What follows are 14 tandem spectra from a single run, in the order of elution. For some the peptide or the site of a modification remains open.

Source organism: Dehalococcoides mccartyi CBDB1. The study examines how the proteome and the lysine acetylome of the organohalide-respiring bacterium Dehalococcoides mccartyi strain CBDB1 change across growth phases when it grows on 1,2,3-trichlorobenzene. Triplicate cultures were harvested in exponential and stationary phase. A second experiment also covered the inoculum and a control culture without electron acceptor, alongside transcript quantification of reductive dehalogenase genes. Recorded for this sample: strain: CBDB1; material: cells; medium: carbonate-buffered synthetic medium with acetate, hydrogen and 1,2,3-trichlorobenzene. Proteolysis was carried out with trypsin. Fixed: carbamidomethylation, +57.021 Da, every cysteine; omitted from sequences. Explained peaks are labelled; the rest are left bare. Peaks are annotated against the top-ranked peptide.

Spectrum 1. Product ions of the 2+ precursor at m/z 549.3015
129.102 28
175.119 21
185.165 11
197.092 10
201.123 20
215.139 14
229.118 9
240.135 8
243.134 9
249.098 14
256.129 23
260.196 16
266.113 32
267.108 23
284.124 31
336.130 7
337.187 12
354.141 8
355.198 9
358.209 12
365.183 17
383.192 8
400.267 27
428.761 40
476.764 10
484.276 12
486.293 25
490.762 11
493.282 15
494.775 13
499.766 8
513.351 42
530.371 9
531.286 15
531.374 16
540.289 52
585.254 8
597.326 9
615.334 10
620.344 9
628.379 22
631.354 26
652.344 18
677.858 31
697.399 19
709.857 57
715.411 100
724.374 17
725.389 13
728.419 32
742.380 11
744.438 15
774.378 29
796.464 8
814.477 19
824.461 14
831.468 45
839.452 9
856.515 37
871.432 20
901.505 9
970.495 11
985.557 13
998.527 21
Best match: not identified

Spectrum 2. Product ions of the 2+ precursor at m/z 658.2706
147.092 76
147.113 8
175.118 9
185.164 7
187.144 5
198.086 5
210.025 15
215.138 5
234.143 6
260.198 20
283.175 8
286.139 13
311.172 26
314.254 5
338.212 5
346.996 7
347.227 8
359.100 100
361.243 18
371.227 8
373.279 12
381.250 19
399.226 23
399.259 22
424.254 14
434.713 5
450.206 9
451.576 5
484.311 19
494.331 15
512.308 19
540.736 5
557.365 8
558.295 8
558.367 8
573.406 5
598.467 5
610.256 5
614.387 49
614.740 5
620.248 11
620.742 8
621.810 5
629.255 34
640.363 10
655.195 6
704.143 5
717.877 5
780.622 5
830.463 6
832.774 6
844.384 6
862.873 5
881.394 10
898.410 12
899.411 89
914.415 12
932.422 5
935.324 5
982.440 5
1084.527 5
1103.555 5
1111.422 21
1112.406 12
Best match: unidentified

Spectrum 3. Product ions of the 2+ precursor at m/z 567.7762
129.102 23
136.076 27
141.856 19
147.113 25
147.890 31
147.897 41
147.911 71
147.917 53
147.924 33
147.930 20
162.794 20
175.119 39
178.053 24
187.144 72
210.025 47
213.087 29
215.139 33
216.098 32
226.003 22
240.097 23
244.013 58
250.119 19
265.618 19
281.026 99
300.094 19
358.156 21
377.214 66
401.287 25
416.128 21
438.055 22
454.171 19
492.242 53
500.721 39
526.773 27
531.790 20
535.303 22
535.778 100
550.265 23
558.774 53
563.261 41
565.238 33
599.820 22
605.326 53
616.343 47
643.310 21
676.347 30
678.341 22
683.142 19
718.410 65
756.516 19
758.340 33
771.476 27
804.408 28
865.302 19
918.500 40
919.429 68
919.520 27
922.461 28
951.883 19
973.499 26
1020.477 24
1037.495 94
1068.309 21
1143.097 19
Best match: unknown

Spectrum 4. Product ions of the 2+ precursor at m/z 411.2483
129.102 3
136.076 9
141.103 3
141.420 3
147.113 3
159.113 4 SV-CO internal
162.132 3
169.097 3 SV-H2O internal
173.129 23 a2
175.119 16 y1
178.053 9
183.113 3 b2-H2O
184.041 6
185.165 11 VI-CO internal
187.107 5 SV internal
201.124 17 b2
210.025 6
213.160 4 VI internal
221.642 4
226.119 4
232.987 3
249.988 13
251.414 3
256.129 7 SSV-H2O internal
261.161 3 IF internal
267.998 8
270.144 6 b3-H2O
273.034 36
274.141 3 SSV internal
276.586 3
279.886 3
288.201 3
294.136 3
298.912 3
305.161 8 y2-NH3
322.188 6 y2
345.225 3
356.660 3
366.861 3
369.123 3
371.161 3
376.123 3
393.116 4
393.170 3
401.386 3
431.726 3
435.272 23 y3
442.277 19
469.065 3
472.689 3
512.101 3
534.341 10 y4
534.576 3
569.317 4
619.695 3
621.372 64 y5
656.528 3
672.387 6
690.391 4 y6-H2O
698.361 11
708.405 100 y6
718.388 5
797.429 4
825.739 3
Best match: ISSVIFR
Assignment confidence: 99%
Formula: C38H64N10O10 | From protein: ABC-type dipeptide/oligopeptide/nickel transport system, periplasmic component (cbdbA547, A0A916KM47)

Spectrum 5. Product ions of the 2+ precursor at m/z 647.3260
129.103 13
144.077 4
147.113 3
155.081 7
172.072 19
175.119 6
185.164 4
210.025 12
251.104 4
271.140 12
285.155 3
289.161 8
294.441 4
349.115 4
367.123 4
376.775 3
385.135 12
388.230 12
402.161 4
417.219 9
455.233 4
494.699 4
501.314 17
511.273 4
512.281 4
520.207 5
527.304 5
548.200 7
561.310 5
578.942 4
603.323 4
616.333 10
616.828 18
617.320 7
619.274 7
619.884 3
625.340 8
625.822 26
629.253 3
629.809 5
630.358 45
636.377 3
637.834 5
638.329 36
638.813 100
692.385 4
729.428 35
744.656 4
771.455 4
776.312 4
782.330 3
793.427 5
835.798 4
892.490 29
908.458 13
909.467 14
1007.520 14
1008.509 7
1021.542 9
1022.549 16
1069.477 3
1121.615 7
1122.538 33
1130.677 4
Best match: no peptide assigned

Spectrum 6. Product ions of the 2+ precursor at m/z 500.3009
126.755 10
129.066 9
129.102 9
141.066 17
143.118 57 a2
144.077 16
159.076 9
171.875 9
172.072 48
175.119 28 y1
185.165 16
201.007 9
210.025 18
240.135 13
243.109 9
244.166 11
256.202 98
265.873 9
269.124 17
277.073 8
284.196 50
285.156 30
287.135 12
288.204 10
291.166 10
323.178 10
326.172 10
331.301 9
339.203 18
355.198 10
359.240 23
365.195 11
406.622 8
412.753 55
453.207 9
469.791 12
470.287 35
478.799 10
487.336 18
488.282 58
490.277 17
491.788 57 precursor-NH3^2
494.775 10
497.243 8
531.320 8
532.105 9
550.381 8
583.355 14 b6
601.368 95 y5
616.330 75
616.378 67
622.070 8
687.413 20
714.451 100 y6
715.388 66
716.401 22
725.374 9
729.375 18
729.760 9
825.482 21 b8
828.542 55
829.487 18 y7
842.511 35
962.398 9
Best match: GIDIIAKNR
Assignment confidence: 55%

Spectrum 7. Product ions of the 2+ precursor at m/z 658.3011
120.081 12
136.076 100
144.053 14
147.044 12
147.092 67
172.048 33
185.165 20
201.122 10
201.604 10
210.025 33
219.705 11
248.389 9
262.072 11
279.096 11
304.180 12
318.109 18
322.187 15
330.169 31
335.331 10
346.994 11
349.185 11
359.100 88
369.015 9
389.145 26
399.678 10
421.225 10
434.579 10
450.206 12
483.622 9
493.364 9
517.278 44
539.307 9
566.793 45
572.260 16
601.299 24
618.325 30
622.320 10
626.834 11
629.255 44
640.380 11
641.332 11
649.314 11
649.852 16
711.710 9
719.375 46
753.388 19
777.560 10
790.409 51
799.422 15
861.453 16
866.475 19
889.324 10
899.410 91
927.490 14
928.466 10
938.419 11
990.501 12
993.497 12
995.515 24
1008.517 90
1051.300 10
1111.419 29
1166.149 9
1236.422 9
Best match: no confident match

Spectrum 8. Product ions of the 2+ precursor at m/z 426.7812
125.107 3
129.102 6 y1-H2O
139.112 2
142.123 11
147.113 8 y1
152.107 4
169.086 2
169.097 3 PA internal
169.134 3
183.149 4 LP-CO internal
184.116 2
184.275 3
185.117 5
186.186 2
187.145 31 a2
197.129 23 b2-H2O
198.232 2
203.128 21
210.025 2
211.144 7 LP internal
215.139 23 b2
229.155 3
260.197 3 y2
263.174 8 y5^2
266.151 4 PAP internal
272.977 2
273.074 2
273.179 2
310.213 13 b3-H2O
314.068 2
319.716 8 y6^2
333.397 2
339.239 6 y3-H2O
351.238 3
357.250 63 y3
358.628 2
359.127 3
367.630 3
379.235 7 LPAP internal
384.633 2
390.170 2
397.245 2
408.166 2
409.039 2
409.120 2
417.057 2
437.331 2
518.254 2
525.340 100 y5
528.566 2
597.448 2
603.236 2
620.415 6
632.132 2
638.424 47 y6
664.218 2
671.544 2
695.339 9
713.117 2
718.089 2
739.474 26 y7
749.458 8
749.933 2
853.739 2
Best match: LTLPAPLK
Assignment confidence: 95%
Formula: C41H73N9O10 | From protein: Transcriptional regulator MraZ (mraZ, Q3Z9L2)

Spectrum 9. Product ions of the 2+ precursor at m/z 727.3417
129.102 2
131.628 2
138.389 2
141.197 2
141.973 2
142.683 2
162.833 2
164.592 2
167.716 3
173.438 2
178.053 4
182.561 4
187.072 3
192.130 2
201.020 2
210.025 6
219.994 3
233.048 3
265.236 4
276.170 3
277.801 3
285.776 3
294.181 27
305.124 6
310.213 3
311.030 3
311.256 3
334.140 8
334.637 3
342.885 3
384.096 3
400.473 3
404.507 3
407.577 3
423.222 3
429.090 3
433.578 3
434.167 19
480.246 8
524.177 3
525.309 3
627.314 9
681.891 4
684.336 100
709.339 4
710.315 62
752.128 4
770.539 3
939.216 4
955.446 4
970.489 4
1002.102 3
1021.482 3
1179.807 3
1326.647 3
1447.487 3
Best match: unidentified

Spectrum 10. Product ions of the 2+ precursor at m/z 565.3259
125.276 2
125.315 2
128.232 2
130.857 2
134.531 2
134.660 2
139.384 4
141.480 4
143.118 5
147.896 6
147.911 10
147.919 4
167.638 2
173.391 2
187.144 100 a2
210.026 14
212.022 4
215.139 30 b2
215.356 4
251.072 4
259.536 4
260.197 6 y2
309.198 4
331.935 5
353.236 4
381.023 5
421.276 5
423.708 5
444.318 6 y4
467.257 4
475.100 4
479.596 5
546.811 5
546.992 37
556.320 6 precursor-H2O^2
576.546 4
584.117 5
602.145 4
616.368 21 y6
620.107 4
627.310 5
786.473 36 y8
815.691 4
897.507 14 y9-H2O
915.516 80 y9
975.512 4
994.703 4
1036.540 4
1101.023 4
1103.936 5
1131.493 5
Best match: TLEGLGDALLK
Assignment confidence: 75%

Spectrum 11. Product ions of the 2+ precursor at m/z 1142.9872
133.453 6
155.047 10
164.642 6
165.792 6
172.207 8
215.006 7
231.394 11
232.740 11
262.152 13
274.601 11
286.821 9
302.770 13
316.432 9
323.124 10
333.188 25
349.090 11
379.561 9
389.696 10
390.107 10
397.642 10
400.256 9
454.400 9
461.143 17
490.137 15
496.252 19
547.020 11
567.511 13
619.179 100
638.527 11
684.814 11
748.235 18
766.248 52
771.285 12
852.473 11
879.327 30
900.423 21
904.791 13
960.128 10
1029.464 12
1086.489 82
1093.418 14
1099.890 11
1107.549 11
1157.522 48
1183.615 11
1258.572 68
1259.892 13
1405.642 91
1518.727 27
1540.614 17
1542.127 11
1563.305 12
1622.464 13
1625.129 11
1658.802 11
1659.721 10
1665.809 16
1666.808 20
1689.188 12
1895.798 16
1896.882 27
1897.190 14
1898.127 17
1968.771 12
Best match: unknown

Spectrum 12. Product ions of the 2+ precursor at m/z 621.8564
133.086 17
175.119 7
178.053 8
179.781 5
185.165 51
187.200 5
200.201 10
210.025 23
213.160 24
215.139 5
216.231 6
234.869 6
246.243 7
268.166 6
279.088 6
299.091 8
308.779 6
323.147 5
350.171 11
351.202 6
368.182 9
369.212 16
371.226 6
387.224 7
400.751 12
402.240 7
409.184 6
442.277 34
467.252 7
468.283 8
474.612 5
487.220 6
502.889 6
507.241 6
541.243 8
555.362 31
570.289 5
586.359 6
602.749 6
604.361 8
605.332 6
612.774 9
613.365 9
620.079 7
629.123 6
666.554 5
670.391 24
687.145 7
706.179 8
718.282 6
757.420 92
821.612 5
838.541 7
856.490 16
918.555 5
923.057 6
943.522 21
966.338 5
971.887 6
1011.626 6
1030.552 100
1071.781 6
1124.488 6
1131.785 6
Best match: none found

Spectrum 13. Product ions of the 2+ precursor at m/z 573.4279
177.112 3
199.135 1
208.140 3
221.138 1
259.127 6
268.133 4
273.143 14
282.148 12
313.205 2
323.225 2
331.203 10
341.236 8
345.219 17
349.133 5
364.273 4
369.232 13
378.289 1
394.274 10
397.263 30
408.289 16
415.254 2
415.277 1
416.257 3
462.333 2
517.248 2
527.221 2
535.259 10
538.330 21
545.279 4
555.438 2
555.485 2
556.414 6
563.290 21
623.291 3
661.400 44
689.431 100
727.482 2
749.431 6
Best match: none found

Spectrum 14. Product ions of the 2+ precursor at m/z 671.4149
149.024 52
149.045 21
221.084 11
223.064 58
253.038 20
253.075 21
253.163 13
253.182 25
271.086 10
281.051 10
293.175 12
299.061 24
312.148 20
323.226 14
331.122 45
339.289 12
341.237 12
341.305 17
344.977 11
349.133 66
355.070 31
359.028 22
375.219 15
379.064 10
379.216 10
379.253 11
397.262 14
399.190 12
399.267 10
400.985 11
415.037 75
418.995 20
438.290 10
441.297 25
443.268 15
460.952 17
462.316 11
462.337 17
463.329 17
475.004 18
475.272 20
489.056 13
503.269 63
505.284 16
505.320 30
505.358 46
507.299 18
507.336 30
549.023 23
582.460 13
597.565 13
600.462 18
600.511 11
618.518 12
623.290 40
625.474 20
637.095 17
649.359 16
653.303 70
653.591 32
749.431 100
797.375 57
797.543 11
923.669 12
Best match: none found